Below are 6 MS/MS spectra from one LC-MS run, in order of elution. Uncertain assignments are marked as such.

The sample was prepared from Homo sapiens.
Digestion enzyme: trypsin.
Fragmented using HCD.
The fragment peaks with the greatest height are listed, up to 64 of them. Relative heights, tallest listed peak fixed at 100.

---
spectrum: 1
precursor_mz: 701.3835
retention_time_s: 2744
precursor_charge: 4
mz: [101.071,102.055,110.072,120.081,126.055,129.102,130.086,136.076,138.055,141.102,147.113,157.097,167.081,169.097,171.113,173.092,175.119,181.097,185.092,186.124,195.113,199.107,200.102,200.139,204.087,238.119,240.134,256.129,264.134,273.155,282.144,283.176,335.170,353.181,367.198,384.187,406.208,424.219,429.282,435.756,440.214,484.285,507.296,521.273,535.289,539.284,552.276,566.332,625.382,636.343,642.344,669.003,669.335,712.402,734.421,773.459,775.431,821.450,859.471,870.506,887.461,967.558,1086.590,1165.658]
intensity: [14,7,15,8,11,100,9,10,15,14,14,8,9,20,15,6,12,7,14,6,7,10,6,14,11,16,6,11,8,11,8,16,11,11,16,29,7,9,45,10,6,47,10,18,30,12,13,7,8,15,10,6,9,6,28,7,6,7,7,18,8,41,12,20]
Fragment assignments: y1 +K = 147.11; y4 +PGK = 429.28; y8 = 773.46; y9 +P = 870.51; y9++ = 435.76; y10 +P = 967.56; y10++ = 484.29; y12 +PT = 1165.66; b2 +AK = 200.14; b6 = 566.33; b8 +PA = 734.42; b12 = 1086.59; y1-H2O = 129.10; y1-NH3 = 130.09; b12-NH3++ = 535.29; PSA-H2O internal = 238.12; APA internal = 240.13; PSA internal = 256.13; PPS-H2O internal = 264.13; PPS internal = 282.14; PGK internal = 283.18; APPS internal = 353.18; PPTA internal = 367.20; PSAQ internal = 384.19; QPTP internal = 424.22; PPSAS internal = 440.21; PAPPSA internal = 521.27; PPSASV internal = 539.28; PAPSAQ internal = 552.28; imm. Q = 101.07
Possible peptides:
  AKPPTAPAPPSAPAPSAQPTPPSASVPGKK (0.90)
Calculated mass: 2801.5076 Da; Precursor error: -1.0 ppm; Neutral mass: 2801.505 Da

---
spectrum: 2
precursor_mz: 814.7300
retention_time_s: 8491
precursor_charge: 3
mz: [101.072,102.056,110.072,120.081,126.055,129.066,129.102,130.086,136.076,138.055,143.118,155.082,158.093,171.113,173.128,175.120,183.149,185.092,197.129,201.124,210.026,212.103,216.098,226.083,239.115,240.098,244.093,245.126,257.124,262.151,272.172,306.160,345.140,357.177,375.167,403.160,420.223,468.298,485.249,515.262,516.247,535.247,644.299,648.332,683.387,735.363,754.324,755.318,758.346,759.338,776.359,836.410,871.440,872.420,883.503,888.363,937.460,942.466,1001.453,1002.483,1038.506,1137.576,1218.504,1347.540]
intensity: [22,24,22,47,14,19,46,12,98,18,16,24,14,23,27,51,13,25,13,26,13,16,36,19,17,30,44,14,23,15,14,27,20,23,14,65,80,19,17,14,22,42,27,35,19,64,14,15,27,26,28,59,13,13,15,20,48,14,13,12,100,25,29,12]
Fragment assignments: y1 +R = 175.12; y2 +S = 262.15; y4 +SA = 420.22; y5 +D = 535.25; y6 +L = 648.33; y7 +S = 735.36; y8 +T = 836.41; y9 +T = 937.46; y10 +T = 1038.51; y11 +V = 1137.58; b2 +QQ = 257.12; b6 = 776.36; y1-NH3 = 158.09; y2-NH3 = 245.13; b2-H2O = 239.12; b2-NH3 = 240.10; b3-NH3 = 403.16; b4-H2O = 515.26; b4-NH3 = 516.25; b5-NH3 = 644.30; b6-H2O = 758.35; b6-NH3 = 759.34; b7-NH3 = 872.42; b8-H2O = 942.47; a1 = 101.07; VT-CO internal = 173.13; VT internal = 201.12; TN internal = 216.10; QD internal = 244.09; TNE internal = 345.14; LQD internal = 357.18; imm. E = 102.06; imm. Y = 136.08
Possible peptides:
  QQYLQDLATNEVTTTSLDSASR at M+1 (0.80)
  QQYLQDLATN(deam)EVTTTSLDSASR (0.10)
The 1 Da shift has two readings: isotope or deamidation.
Neutral mass: 2441.168 Da (M+1 peak)

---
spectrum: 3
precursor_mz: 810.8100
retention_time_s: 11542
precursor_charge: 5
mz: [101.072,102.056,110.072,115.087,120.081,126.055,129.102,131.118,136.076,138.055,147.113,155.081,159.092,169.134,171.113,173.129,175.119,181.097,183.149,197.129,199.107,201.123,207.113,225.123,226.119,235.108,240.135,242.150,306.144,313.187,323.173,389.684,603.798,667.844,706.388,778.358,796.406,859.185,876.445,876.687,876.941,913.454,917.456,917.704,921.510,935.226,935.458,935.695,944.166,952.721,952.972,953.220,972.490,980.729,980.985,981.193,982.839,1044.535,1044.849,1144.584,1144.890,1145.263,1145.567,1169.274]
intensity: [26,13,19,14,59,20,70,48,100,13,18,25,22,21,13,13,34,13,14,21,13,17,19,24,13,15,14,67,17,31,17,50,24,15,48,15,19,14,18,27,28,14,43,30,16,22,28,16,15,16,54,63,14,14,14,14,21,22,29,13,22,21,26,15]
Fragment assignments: y1 +R = 175.12; y6 = 778.36; y6++ = 389.68; y10++ = 603.80; y11++ +K = 667.84; y13++ +AW = 796.41; y15++ +LE = 917.46; y23+++ = 944.17; y26+++ +ADD = 1044.54; y29+++ +GDK = 1144.58; b2 +LQ = 242.15; b3 +A = 313.19; b2-NH3 = 225.12; b10-NH3 = 972.49; AAY internal = 306.14; imm. Q = 101.07; imm. E = 102.06; imm. Y = 136.08; imm. W = 159.09
Possible peptides:
  LQAAYAGDKADDIQKRENEVLEAWKSLLDAC(cam)ESRR at M+1 (0.90)
Calculated mass: 4048.0072 Da; Neutral mass: 4049.014 Da (M+1 peak)

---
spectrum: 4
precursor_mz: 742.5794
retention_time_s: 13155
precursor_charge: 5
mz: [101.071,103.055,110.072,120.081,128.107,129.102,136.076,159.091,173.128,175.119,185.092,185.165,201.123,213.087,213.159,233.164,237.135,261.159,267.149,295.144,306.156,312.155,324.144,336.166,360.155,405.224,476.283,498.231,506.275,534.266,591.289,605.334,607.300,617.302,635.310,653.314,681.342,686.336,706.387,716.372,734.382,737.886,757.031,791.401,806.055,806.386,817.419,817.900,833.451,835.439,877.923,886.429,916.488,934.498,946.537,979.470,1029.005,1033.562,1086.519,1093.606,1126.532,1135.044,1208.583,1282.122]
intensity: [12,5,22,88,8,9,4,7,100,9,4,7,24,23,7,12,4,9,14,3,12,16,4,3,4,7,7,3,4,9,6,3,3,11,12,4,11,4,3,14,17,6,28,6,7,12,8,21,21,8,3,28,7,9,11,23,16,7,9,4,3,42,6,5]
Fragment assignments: y1 +R = 175.12; y4 +TLS = 476.28; y6 +WE = 791.40; y11++ = 681.34; y12++ +L = 737.89; y13++ +C(cam) = 817.90; y14++ +H = 886.43; y14+++ = 591.29; y15++ +W = 979.47; y15+++ = 653.31; y16++ +V = 1029.01; y16+++ = 686.34; y17++ +D = 1086.52; y18++ +P = 1135.04; y18+++ = 757.03; y19++ +F = 1208.58; y19+++ = 806.06; y20++ +F = 1282.12; b2 +TV = 201.12; b5 +PAH = 506.28; b6 +V = 605.33; b7 +E = 734.38; b9 +TV = 934.50; b10 +V = 1033.56; y14-NH3++ = 877.92; y18-NH3++ = 1126.53; b7-H2O = 716.37; b8-H2O = 817.42; b9-H2O = 916.49; a2 = 173.13; a7 = 706.39; PD-CO internal = 185.09; VL-CO internal = 185.17; PD internal = 213.09; VL internal = 213.16; LF-CO internal = 233.16; HV internal = 237.14; LF internal = 261.16; FF-CO internal = 267.15; FF internal = 295.14; PAH internal = 306.16; PDV internal = 312.16; WH internal = 324.14; FPD internal = 360.16; VPAH internal = 405.22; PDVW internal = 498.23; PAHVE internal = 534.27; PAHVET internal = 635.31; imm. H = 110.07; imm. F = 120.08; imm. W = 159.09; y19+++ isotope = 806.39
Possible peptides:
  TVPAHVETVVLFFPDVWHC(cam)LPTRSEWETLSR (0.99)
Calculated mass: 3707.8559 Da; Precursor error: +1.3 ppm; Neutral mass: 3707.861 Da

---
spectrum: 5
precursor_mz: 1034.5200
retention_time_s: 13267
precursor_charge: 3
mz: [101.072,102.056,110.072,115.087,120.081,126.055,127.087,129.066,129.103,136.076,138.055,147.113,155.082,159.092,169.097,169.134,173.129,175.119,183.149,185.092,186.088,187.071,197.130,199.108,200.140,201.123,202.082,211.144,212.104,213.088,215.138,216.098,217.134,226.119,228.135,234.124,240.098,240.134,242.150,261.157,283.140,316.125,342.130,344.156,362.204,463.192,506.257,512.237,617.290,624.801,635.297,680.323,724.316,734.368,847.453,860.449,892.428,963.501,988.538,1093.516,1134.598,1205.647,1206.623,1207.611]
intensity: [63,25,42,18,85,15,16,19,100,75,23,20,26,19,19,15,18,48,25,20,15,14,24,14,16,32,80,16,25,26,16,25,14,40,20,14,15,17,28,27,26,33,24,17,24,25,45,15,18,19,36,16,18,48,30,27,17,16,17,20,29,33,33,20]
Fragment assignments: y1 +K = 147.11; y3 +GG = 261.16; y4 +T = 362.20; y6 +GS = 506.26; y7 +E = 635.30; y8 +V = 734.37; y9 +L = 847.45; y12 +SSL = 1134.60; y13 +A = 1205.65; b2 +NS = 202.08; b3 +N = 316.13; b4 +F = 463.19; y1-H2O = 129.10; y7-H2O = 617.29; TGG internal = 216.10; PSNMHL internal = 680.32; imm. Q = 101.07; imm. E = 102.06; imm. H = 110.07; imm. F = 120.08
Possible peptides:
  NSNFPSNMHLLQGDLQVASSLLVEGSTGGK at M+1 (0.90)
Calculated mass: 3099.5295 Da; Neutral mass: 3100.538 Da (M+1 peak)

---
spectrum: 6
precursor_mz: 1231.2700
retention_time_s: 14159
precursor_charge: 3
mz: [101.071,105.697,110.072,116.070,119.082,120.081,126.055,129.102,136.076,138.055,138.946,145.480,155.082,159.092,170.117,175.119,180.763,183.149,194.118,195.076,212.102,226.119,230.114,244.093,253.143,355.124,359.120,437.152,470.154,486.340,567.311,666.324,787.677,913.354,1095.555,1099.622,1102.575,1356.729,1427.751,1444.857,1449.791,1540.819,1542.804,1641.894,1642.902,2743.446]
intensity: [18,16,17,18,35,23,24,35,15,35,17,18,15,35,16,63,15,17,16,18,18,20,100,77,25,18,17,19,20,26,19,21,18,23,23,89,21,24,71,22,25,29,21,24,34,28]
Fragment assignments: y1 +R = 175.12; y4 +VLV = 486.34; y9 = 1099.62; y11 +EQ = 1356.73; y12 +A = 1427.75; y14 +TL = 1641.89; b2 +TQ = 230.11; b2-H2O = 212.10; b8-NH3 = 913.35; QP internal = 226.12; QD internal = 244.09; DQD internal = 359.12; imm. Q = 101.07; imm. F = 120.08; imm. W = 159.09; y14 isotope = 1642.90
Possible peptides:
  TQDQDENVALEAC(cam)EFWLTLAEQPIC(cam)KDVLVR at M+1 (0.60)
Neutral mass: 3690.788 Da (M+1 peak)